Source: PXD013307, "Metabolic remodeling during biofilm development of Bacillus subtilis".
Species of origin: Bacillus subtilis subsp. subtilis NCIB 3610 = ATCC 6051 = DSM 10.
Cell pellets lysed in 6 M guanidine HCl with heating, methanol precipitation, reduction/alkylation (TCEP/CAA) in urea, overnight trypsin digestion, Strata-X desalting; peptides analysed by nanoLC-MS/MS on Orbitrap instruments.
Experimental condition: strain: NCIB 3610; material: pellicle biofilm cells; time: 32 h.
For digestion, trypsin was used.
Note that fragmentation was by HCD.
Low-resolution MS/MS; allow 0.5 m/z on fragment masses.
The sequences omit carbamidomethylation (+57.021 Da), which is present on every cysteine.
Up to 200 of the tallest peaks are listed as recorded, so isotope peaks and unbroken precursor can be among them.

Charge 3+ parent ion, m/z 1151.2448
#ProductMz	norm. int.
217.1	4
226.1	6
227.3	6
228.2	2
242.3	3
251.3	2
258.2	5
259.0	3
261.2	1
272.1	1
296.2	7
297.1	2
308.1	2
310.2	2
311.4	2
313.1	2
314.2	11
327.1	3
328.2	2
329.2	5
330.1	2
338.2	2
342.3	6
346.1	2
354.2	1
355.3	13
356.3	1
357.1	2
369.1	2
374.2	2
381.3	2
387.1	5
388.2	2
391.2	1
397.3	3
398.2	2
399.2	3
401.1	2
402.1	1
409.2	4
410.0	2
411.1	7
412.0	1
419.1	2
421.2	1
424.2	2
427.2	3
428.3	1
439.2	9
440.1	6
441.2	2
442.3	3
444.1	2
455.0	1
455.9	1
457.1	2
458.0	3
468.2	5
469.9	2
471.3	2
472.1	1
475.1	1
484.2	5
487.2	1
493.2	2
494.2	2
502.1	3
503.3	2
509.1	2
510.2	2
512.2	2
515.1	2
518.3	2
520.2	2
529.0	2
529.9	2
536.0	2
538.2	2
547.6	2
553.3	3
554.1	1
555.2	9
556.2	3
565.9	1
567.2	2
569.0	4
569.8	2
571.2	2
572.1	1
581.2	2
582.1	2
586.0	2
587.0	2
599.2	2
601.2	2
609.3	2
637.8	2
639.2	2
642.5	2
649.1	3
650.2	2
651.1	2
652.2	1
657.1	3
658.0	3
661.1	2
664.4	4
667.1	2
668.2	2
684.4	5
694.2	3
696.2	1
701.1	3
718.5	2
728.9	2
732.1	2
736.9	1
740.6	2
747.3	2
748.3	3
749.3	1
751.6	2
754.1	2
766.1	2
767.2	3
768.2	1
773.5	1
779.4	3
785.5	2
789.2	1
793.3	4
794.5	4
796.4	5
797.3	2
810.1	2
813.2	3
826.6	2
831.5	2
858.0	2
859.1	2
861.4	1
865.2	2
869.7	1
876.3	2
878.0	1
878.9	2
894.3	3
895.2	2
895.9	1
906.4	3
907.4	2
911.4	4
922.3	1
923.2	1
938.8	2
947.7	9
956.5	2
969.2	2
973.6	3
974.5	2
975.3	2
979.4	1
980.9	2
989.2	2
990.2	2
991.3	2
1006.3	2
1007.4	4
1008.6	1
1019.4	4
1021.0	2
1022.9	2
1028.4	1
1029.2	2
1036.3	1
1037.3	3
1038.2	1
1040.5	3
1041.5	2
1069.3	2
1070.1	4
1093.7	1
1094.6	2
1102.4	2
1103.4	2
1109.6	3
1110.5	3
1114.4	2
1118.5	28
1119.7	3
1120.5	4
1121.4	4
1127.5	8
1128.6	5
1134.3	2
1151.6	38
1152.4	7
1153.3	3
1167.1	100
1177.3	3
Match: LISLQEECFPPPFPQELLWSEDQLASHIK
How sure: 99%
Other contenders: none found
Theoretical neutral mass: 3450.7170 Da
Precursor error: -1.3 ppm
Explained intensity: 30%
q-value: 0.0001
Protein's organism: Bacillus subtilis
Observed mass: 3450.713 Da
Order taken from the database: L1-S3, Q5-E6, E7-C8, P11-F13, P14-W19, D22-A25, H27-K29
Ions assigned: {"397.3": "y(3)+", "484.2": "y(4)+", "911.4": "y(8)+", "1040.5": "y(9)+", "1127.5": "y(10)+", "947.7": "y(16)++", "1118.5": "y(19)++", "1167.1": "y(20)++", "314.2": "b(3)+", "427.2": "b(4)+", "684.4": "b(6)+", "973.6": "b(8)+", "1120.5": "b(9)+", "555.2": "y(5)+ or b(5)+", "974.5": "b(8)+ M+1", "1041.5": "y(9)+ M+1", "1128.6": "y(10)+ M+1"}